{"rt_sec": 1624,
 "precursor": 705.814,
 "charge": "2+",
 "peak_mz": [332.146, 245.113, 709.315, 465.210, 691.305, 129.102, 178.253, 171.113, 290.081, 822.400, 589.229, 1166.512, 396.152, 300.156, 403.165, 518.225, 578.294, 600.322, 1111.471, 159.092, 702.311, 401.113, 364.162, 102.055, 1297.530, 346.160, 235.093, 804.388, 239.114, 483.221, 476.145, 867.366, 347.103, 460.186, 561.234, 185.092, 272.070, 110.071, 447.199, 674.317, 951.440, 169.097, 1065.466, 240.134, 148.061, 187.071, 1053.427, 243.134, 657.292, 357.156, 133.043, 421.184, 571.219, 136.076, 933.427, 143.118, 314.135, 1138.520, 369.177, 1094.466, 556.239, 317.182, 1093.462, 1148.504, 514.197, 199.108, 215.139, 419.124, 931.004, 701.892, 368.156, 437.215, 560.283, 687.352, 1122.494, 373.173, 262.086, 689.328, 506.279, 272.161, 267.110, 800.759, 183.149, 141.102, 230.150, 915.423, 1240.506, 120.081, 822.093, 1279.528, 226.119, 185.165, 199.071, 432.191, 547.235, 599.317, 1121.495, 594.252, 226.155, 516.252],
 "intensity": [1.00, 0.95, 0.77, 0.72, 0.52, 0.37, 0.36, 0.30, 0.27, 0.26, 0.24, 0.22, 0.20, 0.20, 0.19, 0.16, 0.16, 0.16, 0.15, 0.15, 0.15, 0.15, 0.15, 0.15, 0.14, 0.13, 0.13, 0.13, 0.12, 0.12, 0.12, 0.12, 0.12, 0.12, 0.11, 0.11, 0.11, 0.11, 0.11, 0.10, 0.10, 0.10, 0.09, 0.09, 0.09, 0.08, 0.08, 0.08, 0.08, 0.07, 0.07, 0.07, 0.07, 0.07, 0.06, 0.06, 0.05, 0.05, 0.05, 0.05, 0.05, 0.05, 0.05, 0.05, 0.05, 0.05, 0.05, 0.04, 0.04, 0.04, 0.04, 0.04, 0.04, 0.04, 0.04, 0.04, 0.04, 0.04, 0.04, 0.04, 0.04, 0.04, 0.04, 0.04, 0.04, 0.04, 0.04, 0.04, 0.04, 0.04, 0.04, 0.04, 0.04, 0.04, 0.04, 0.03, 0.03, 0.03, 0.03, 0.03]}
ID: LGEC[Carbamidomethyl]ELPEHTPE
ID confidence: 99%
Elemental formula: C59H91N15O23S; Share of listed intensity explained: 64%; Cleavages seen: 10 of 11; From protein: Band 4.1-like protein 4B (EPB41L4B, Q9H329); Location: 213-224; Neutral mass: 1409.613 Da; Stretches of unproven order: P7-E8
Identified fragments: 245.113 -> y2, 709.315 -> y6, 465.210 -> y4-18, 691.305 -> y6-18, 171.113 -> b2, 290.081 -> int EC[Carbamidomethyl], 822.400 -> y7, 589.229 -> b5, 1166.512 -> b10, 300.156 -> b3, 403.165 -> int C[Carbamidomethyl]EL, 1111.471 -> y9, 702.311 -> b6, 401.113 -> int EC[Carbamidomethyl]E-18, 364.162 -> int PEH, 102.055 -> Imm-E, 1297.530 -> y11, 346.160 -> y3, 804.388 -> y7-18, 239.114 -> int HT, 483.221 -> y4, 476.145 -> int GEC[Carbamidomethyl]E, 347.103 -> int GEC[Carbamidomethyl], 460.186 -> b4, 561.234 -> a5, 272.070 -> int EC[Carbamidomethyl]-18, 110.071 -> Imm-H, 674.317 -> a6, 951.440 -> y8, 1065.466 -> b9, 148.061 -> y1, 187.071 -> int GE, 243.134 -> int EL, 133.043 -> Imm-C(cam), 571.219 -> b5-18, 933.427 -> y8-18, 143.118 -> a2, 1138.520 -> a10, 1094.466 -> y9-18 isotope, 556.239 -> y9^2, 1093.462 -> y9-18, 1148.504 -> b10-18, 199.108 -> int TP, 215.139 -> int EL-28, 419.124 -> int EC[Carbamidomethyl]E, 368.156 -> int EHT, 262.086 -> int EC[Carbamidomethyl]-28, 272.161 -> a3, 267.110 -> int EH, 1240.506 -> y10, 1279.528 -> y11-18, 432.191 -> a4, 547.235 -> y9-18^2, 594.252 -> y5-18

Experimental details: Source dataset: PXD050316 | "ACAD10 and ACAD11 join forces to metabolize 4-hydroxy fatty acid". Sample species: Homo sapiens. The sample: material: cell lysate affinity pull-down; extract: anti-HA pull-down. Digest: Glu-C. Spectra were acquired by HCD fragmentation; the instrument was Orbitrap Fusion Lumos.